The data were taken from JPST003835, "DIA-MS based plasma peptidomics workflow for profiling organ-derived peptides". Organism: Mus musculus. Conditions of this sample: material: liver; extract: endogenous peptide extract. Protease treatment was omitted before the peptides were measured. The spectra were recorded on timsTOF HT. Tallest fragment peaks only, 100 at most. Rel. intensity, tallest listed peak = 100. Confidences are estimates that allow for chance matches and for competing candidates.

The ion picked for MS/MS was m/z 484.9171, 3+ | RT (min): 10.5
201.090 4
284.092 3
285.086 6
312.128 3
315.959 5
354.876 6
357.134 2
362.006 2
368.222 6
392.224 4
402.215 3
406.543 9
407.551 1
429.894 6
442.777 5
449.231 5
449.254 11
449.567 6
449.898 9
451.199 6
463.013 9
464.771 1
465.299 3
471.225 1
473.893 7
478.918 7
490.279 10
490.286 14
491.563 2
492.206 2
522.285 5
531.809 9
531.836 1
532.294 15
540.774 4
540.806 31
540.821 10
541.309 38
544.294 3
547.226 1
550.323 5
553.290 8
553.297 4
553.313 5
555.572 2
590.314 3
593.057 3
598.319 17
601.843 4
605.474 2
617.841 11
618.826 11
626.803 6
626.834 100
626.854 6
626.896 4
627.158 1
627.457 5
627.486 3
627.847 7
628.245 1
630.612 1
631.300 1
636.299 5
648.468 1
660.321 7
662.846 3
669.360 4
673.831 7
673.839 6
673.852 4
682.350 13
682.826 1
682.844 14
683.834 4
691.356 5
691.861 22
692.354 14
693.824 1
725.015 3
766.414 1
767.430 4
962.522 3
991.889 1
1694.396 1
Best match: AEGDTPVPHARRF
Probability correct: 0.99
Cleavages seen: 6 of 12
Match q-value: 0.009
Protein: Nicotinate-nucleotide pyrophosphorylase [carboxylating] (Qprt, Q91X91)
Protein positions: 287-299
Protein's organism: Mus musculus
Neutral mass: 1451.729 Da
Order not shown by the fragments: P6-V7, P8-F13
Assignments:
392.22	y6^2
490.29	y8^2
540.81	y9^2
598.32	y10^2
626.83	y11^2
691.36	y12^2
201.09	b2
532.29	y4-NH3
669.36	y5-NH3
766.41	y6-NH3
531.81	y9-H2O^2
682.35	y12-H2O^2
682.84	y12-NH3^2
478.92	precursor-H2O^3
541.31	y9^2 13C